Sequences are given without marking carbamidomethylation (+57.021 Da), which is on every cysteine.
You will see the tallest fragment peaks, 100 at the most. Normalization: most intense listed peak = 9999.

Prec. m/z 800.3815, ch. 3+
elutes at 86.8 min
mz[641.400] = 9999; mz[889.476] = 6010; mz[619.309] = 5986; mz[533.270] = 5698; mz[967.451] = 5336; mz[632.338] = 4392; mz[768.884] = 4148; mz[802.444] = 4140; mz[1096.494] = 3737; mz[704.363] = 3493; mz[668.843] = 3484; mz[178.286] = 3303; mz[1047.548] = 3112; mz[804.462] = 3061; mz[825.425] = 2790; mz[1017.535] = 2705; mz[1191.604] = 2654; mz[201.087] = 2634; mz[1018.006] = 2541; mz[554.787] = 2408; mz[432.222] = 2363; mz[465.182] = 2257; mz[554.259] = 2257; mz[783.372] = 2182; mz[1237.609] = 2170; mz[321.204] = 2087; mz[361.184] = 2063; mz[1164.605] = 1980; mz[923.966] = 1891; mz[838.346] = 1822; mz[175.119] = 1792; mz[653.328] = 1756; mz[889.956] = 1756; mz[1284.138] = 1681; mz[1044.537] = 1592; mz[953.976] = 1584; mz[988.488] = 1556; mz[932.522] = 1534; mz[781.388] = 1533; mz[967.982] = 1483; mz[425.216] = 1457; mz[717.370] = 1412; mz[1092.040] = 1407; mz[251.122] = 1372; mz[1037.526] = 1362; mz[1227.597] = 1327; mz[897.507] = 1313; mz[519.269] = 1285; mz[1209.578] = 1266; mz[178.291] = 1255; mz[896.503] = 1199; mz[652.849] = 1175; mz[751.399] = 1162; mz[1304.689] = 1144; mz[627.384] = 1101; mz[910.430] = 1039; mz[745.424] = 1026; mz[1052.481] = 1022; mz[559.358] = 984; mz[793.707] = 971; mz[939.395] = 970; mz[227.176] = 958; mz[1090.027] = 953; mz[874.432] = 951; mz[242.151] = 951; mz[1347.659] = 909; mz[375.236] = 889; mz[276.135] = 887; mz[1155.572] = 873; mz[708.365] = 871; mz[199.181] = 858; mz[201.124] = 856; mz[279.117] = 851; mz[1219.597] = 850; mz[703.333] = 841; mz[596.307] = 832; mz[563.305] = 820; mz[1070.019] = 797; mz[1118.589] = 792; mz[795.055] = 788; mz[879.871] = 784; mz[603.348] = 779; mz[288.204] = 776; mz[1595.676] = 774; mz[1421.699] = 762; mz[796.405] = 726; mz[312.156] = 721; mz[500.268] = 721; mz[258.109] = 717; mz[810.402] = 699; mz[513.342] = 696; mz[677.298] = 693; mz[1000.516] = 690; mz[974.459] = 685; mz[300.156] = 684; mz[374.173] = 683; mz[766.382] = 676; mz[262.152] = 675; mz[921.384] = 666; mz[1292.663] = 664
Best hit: FMGEPEFTIDNADQYPE(me)ILR
Reliability: strong, 85%
Mods: methylation on E17; Elemental formula: C108H159N25O35S; Calculated mass: 2398.1151 Da; Bond coverage: 12 of 19; Protein: Glycine--tRNA ligase beta subunit (glyS, P67031); Position in protein: 191-210; Precursor neutral mass: 2398.123 Da; Order taken from the database: F1-M2, G3-E4, P5-F7, D10-N11, P16-I18
Fragment matches:
* 175.119 = y1
* 251.122 = a2
* 279.117 = b2
* 288.204 = y2
* 321.204 = y5(2+)
* 374.173 = internal PEF
* 465.182 = b4
* 641.400 = y5
* 703.333 = internal PEFTID
* 804.462 = y6
* 838.346 = b7
* 921.384 = b8-18
* 932.522 = y7
* 939.395 = b8
* 967.982 = y16(2+)
* 1047.548 = y8
* 1052.481 = b9
* 1118.589 = y9
* 1347.659 = y11
* 1595.676 = b14

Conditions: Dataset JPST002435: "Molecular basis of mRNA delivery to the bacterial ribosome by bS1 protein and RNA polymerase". Material from Escherichia coli was analysed. Experimental condition: fraction: peptide SEC fraction 8. Protease: trypsin. MS2 spectra: HCD, acquired on Orbitrap Fusion Lumos.